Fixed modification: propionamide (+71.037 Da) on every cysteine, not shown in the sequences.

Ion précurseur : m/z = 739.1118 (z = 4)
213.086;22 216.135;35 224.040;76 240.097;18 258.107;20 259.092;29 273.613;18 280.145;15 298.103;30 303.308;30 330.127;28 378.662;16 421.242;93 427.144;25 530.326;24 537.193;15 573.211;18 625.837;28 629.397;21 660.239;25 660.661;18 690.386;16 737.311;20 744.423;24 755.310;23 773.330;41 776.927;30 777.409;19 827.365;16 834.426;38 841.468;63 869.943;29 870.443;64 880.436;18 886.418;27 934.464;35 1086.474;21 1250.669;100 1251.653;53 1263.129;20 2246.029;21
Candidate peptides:
1. EGEEQSLLAEEADSSKPGPSAPDVAAQLK | strong, 90%
Elemental formula: C124H201N33O50 | Monoisotopic mass: 2952.4200 Da | Mass error: -0.6 ppm | Share of listed intensity explained: 66% | Bond coverage: 13 of 28 | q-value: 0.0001 | Protein match: E3 ubiquitin-protein ligase UBR5 (Ubr5, Q80TP3) | Location: 2115-2143 | Taxon: Mus musculus | Observed mass: 2952.418 Da
Assigned peaks:
213.086,int(PD)
216.135,int(SK)
240.097,int(EQ-H2O)
258.107,int(EQ)
259.092,int(EE)
298.103,b(3)-H2O
330.127,int(AEE)
421.242,y(8)²⁺
427.144,b(4)-H2O
530.326,y(5)
573.211,b(5)
625.837,y(13)²⁺
629.397,y(6)
660.239,b(6)
744.423,y(7)
755.310,b(7)-H2O
773.330,b(7)
776.927,y(16)²⁺
834.426,y(17)²⁺
841.468,y(8)
869.943,y(18)²⁺
886.418,b(8)
934.464,y(19)²⁺
1086.474,b(10)
1250.669,y(13)

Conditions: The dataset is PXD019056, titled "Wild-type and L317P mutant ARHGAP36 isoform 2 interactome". The origin of the sample is Mus musculus. The peptides result from digestion with trypsin.